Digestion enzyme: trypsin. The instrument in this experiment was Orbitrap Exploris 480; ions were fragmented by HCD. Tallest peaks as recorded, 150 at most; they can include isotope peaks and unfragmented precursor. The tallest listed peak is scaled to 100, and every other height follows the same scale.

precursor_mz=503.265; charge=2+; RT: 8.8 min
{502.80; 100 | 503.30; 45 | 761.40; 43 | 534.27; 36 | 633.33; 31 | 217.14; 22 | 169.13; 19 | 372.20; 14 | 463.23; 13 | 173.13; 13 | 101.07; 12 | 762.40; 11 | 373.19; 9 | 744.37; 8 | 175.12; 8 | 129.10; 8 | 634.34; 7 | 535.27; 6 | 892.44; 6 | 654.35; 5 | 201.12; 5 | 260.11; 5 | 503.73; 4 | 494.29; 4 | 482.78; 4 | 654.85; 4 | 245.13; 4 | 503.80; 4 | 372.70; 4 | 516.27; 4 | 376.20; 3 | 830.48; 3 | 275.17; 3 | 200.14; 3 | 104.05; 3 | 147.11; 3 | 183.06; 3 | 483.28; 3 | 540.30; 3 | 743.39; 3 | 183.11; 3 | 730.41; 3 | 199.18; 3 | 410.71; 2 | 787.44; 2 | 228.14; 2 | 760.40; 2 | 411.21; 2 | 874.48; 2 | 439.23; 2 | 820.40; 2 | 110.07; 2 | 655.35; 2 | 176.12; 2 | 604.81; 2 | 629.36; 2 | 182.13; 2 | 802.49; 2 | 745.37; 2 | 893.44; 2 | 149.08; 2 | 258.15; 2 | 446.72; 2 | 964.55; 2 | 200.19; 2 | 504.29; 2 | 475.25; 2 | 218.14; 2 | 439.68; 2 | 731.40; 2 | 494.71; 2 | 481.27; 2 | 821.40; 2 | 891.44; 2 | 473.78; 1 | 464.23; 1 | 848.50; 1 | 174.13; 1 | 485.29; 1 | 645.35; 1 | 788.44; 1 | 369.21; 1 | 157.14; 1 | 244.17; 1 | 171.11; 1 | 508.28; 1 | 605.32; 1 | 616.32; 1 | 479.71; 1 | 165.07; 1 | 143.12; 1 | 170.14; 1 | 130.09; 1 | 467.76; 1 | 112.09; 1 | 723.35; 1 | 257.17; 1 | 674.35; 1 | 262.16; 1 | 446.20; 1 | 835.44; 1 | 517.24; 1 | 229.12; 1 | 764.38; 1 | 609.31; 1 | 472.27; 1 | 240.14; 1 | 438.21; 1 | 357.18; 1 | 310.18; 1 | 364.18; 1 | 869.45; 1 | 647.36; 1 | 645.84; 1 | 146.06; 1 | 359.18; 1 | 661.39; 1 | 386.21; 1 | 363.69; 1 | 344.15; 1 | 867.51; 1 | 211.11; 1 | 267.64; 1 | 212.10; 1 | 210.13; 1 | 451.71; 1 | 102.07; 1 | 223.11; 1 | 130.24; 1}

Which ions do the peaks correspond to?
- y1+, 175.12
- y2+, 262.16
- y3+, 376.20
- y4+, 463.23
- y5+, 534.27
- y5++, 267.64
- y6+, 633.33
- y7+, 761.40
- y8+, 892.44
- y8++, 446.72
- b2+, 245.13
- b3+, 373.19
- b4+, 472.27
- b7+, 744.37
- y5-NH3+, 517.24
- y7-H2O+, 743.39
- y7-H2O++, 372.20
- y8-NH3++, 438.21
- a2+, 217.14
- internal VA-CO, 143.12
- internal VA, 171.11
- internal QV-CO, 200.14
- internal QV, 228.14
- internal VAS-H2O, 240.14
- internal VAS, 258.15
- internal MQ, 260.11
- internal MQV, 359.18
- internal QVAS, 386.21
- imm(Q), 101.07
- imm(M), 104.05
- imm(R-NH3), 112.09
- imm(Q) isotope, 102.07
- y1+ isotope, 176.12
- a2+ isotope, 218.14
- y7-H2O++ isotope, 372.70
- y4+ isotope, 464.23
- y5+ isotope, 535.27
- y6+ isotope, 634.34
- b7+ isotope, 745.37
- y7+ isotope, 762.40
- y8+ isotope, 893.44

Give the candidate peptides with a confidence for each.
1) LMQVASNSR | firm

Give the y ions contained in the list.
y1, y2, y3, y4, y5, y6, y7 and y8.

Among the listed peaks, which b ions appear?
b2, b3, b4 and b7.

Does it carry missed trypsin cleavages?
It has none.